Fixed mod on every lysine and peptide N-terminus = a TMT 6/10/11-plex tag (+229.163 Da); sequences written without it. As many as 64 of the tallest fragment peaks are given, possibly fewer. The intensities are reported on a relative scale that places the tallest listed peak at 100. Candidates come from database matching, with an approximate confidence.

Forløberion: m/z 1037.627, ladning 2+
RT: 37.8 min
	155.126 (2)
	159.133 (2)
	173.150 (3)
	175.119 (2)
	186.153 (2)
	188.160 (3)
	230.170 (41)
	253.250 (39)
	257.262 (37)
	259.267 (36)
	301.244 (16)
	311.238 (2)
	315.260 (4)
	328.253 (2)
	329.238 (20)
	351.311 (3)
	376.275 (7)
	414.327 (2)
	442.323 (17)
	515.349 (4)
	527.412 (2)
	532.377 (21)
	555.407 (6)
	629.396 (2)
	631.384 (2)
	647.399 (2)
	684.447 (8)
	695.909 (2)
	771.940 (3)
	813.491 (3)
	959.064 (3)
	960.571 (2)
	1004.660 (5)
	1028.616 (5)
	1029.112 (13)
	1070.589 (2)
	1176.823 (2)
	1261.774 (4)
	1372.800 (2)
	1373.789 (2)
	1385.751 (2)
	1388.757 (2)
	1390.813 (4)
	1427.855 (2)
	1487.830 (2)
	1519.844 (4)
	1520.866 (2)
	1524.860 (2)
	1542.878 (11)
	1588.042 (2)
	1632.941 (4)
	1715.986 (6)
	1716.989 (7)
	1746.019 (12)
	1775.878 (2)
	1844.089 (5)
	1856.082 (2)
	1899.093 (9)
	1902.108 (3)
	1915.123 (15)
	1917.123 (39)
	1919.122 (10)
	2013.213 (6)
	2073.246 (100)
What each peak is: intact tag = 230.170, a1+ = 301.244, b1+ = 329.238, y1+ = 376.275, a2+ = 414.327, b2+ = 442.323, y2-NH3+ = 515.349, a3+ = 527.412, y2+ = 532.377, b3+ = 555.407, y3-H2O+ = 629.396, y6++ = 631.384, y3+ = 647.399, b4+ = 684.447, y7++ = 695.909, b9++ = 771.940, b5+ = 813.491, y4+ = 1004.660, parent-H2O++ = 1028.616, parent-NH3++ = 1029.112, b7+ = 1070.589, y6+ = 1261.774, y7-H2O+ = 1372.800, y7-NH3+ = 1373.789, y7+ = 1390.813, b8+ = 1427.855, y8+ = 1519.844, b9-H2O+ = 1524.860, b9+ = 1542.878, y9+ = 1632.941, y10+ = 1746.019
Candidate peptides: {"VLLEEQEKDRK": "99%"}
PTMs: only the fixed ones
Formula: C83[13C]12H163N20[15N]3O27
Calculated monoisotopic mass: 2073.2402 Da
Bonds covered: 9 of 10
Precursor neutral mass: 2073.239 Da
Order not shown by the fragments: Q6-E7

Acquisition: The origin of the sample is Lathyrus oleraceus subsp. oleraceus. Experimental condition: material: seed protein isolate. Proteolysis: trypsin. The instrument used was Q Exactive.